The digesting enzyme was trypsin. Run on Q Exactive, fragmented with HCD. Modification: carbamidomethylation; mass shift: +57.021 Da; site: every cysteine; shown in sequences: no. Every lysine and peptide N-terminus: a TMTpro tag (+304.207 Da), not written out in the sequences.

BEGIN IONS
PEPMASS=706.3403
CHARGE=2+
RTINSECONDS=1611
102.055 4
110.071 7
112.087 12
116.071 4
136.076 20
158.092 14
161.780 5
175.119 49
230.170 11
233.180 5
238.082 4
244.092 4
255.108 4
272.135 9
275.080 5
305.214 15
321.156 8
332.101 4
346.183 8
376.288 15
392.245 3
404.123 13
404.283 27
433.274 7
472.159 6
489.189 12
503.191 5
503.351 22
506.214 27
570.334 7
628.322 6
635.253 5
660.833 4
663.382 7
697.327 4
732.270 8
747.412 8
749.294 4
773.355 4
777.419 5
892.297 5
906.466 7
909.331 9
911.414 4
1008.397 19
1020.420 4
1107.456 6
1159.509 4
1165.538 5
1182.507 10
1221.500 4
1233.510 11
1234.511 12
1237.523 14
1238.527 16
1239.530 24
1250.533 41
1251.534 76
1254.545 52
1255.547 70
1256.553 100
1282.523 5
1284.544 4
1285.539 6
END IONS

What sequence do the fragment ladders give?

The precursor at m/z 706.3403, charge 2+, has a neutral mass of 1410.666 Da.

y series read C-terminus first; origin at water plus a proton (19.018):
y1 175.119: +156.101 = R
y3 346.183: +171.064 = possibly G + N (order not shown)
y4 506.214: +160.031 = C(+57.02)
y5 635.253: +129.039 = E
y6 749.294: +114.041 = N
y7 909.331: +160.037 = C(+57.02)
y8 1008.397: +99.066 = V
From the last y ion to the whole peptide (MH+): 403.28 = V with the terminal +304.21

b series, read from the N-terminus, beginning at a proton (1.007):
b1 404.283: +403.276 = V with the terminal +304.21
b2 503.351: +99.068 = V
b3 663.382: +160.031 = C(+57.02)
b4 777.419: +114.037 = N
b5 906.466: +129.047 = E

Reading, N- to C-terminus: VVCNEC[171.064]R (unresolved stretches are given as masses).

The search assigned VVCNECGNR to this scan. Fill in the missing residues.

171.064 Da is GN, whose residues add up to 171.064.
The peptide's calculated mass is 1410.667 Da.

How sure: very strong, 99%
Interpreted peaks: 102.055 imm. E; 112.087 imm. R-NH3; 158.092 y1-NH3+; 175.119 y1+; 272.135 y2-NH3+; 305.214 intact tag; 332.101 internal CGN; 346.183 y3+; 376.288 a1+; 404.123 internal CNE; 404.283 b1+; 489.189 y4-NH3+; 503.191 internal VCNE; 503.351 b2+; 506.214 y4+; 635.253 y5+; 663.382 b3+; 732.270 y6-NH3+; 749.294 y6+; 777.419 b4+; 892.297 y7-NH3+; 906.466 b5+; 909.331 y7+; 1008.397 y8+